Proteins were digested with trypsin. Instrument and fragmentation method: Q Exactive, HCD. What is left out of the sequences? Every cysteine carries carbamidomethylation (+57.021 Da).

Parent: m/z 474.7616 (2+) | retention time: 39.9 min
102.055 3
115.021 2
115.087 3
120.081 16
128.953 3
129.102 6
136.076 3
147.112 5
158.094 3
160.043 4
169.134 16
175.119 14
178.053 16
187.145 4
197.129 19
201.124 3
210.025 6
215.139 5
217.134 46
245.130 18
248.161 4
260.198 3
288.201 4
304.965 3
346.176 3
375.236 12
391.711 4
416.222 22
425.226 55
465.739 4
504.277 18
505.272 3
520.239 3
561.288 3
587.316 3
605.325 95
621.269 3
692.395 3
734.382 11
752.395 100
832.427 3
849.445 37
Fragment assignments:
* 175.119 = y1
* 288.201 = y2
* 375.236 = y3
* 504.277 = y4
* 605.325 = y5
* 752.395 = y6
* 849.445 = y7
* 425.226 = y7++
* 197.129 = b2
* 158.094 = y1-NH3
* 587.316 = y5-H2O
* 734.382 = y6-H2O
* 832.427 = y7-NH3
* 416.222 = y7-H2O++
* 169.134 = a2
* 201.124 = internal SL
* 217.134 = internal PF-CO
* 245.130 = internal PF
* 346.176 = internal PFT
* 102.055 = immonium E
* 120.081 = immonium F
Ranking: {"VPFTESLR": "99%"}
PTMs: none | Monoisotopic mass: 947.5076 Da | Precursor mass error: +1.1 ppm | Matched intensity: 85% | Bonds covered: 7 of 7 | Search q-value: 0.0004 | Order not shown by the fragments: none